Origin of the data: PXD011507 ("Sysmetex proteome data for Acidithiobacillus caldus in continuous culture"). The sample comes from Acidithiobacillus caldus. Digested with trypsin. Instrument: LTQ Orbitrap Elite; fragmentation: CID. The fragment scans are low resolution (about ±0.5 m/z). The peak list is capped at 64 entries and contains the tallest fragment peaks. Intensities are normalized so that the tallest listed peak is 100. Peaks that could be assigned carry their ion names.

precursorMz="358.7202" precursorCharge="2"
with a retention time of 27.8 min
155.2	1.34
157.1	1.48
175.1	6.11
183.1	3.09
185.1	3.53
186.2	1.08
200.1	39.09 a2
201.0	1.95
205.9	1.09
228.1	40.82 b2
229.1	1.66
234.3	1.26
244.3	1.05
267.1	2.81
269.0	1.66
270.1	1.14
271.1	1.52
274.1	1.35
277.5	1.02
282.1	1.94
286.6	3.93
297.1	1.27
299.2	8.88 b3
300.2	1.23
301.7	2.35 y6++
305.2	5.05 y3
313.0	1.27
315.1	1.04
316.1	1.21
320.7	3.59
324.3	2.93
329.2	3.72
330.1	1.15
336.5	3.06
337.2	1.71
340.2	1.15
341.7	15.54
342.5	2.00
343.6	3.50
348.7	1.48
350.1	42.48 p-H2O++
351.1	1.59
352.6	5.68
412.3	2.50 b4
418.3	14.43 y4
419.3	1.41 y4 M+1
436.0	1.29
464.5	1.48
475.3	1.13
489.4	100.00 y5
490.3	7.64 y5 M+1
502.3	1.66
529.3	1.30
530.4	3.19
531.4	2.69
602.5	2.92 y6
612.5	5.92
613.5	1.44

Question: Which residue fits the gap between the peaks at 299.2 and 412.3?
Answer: The peaks are 113.1 apart, matching leucine or isoleucine (L/I) with residue mass 113.1.

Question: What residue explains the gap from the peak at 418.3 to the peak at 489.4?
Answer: They sit 71.1 apart, and that matches alanine (A) (residue mass 71.0).

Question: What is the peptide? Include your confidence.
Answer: NLAIASK
Confidence: 95%

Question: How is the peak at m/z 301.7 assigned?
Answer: Assignment for m/z 301.7: y6++, i.e. the last 6 residues (LAIASK), charge 2+.

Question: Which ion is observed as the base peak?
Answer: m/z 489.4 is assigned as y5, that is, the last 5 residues (AIASK), charge 1+.